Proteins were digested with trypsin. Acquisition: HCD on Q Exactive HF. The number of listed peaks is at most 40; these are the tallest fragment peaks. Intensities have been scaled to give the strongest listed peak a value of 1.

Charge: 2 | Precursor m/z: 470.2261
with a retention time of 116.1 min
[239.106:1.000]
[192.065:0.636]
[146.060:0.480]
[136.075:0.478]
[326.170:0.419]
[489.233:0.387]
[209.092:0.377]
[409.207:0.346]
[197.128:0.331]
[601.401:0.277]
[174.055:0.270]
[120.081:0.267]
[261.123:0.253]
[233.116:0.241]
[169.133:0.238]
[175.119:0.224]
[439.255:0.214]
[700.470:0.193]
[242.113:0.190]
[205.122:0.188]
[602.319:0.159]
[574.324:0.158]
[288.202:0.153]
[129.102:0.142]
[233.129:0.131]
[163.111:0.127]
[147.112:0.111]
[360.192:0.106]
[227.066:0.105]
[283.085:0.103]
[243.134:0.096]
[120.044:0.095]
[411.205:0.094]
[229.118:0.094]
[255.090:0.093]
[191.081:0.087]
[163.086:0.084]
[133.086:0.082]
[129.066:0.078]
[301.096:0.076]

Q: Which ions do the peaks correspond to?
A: 209.092 is y1 +W(kyn), 261.123 is b2 +YP, 360.192 is b3 +V, 489.233 is b4 +E, 602.319 is b5 +L, 191.081 is y1-18, 233.129 is a2, 574.324 is a5, 326.170 is int(PVE), 439.255 is int(PVEL), 136.075 is immonium Y

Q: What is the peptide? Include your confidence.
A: {"YPVELEW(kyn)": "90%"}